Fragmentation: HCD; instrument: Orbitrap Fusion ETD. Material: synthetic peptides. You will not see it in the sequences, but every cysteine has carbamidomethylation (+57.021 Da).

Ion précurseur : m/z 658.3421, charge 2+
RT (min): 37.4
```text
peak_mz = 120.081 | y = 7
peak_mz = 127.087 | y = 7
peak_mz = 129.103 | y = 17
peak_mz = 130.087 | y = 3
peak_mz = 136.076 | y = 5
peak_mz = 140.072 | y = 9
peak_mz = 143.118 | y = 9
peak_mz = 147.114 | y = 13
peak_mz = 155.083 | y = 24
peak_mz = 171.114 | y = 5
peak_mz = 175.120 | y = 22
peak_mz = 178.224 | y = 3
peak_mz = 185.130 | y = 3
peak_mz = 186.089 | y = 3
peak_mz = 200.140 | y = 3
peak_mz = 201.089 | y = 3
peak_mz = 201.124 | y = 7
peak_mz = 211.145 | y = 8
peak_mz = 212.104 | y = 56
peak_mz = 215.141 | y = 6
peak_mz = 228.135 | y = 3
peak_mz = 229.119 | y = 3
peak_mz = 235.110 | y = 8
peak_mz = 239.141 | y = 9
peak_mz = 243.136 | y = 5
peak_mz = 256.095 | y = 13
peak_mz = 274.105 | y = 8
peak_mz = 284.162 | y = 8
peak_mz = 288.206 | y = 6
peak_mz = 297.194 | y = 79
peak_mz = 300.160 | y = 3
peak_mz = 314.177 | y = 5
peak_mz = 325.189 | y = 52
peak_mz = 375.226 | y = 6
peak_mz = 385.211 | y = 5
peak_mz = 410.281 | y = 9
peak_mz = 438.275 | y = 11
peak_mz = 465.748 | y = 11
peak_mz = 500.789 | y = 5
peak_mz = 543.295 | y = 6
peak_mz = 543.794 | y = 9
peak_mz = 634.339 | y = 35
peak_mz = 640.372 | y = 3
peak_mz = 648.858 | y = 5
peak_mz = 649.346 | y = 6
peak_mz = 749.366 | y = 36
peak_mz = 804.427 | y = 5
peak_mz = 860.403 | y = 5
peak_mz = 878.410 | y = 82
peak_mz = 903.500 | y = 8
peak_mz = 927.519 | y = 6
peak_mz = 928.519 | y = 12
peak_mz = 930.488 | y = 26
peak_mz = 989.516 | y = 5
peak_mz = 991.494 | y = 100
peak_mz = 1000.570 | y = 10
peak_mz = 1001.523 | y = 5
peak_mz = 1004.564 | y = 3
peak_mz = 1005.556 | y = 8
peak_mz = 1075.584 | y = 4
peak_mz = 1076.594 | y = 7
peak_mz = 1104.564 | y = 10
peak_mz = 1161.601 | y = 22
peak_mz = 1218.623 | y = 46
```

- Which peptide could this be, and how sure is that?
  PGGIIEDSCVLR, 0.99

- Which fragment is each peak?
  127.087 (a2), 143.118 (internal-GI-CO), 155.083 (b2), 171.114 (internal-GI), 175.120 (y1), 212.104 (b3), 215.141 (internal-IE-CO), 228.135 (internal-GGI), 243.136 (internal-IE), 288.206 (y2), 297.194 (a4), 325.189 (b4), 410.281 (a5), 438.275 (b5), 543.794 (y9-H2O 2+), 634.339 (y5), 749.366 (y6), 860.403 (y7-H2O), 878.410 (y7), 991.494 (y8), 1161.601 (y10), 1218.623 (y11)

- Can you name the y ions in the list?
  y1, y2, y5, y6, y7, y8, y10 and y11.

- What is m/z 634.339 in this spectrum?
  What appears at m/z 634.339 is y5, namely the last 5 residues (SCVLR), charge 1+.

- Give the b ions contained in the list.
  b2, b3, b4 and b5.